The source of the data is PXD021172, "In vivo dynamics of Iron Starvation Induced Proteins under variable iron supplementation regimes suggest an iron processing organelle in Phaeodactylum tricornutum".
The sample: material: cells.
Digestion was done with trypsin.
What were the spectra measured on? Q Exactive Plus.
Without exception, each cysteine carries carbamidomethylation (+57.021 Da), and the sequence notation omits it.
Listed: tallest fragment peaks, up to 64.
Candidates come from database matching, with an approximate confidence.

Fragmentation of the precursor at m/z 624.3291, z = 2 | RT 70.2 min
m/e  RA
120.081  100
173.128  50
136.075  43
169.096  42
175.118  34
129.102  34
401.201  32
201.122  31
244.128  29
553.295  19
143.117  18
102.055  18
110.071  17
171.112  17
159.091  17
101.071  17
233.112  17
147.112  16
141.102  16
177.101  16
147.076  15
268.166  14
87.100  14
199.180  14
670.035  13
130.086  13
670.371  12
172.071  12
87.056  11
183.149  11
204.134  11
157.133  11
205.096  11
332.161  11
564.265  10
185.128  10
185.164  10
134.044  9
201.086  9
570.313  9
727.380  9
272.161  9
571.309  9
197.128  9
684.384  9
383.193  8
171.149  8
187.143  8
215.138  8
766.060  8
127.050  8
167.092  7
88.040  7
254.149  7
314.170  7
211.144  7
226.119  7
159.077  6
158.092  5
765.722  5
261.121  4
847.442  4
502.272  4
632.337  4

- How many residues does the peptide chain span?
  It has 12 residues.

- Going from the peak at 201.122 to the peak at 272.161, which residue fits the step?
  The residue mass of alanine (A) is 71.037, which matches the gap of 71.039.

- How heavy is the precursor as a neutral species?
  Neutral mass = 2 × (m/z − 1.00728) = 1246.644 Da.

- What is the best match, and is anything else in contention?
  1) SIAELGIYPAVD	99%

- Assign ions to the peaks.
  * 88.040 = immonium D
* 102.055 = immonium E
* 134.044 = y1
* 136.075 = immonium Y
* 173.128 = a2
* 201.122 = b2
* 233.112 = y2
* 254.149 = b3-H2O
* 268.166 = internal PAV
* 272.161 = b3
* 314.170 = internal IAE
* 332.161 = internal YPA
* 383.193 = b4-H2O
* 401.201 = b4
* 553.295 = b6-H2O
* 564.265 = y5
* 571.309 = b6
* 684.384 = b7
* 847.442 = b8

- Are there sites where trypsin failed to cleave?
  None present.

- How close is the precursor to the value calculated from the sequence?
  The m/z calculates to 624.3295, so the error is -0.7 ppm.

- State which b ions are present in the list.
  b2, b3, b4, b6, b7 and b8.

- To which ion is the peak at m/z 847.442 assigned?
  m/z 847.442 is due to b8, that is, the first 8 residues (SIAELGIY), charge 1+.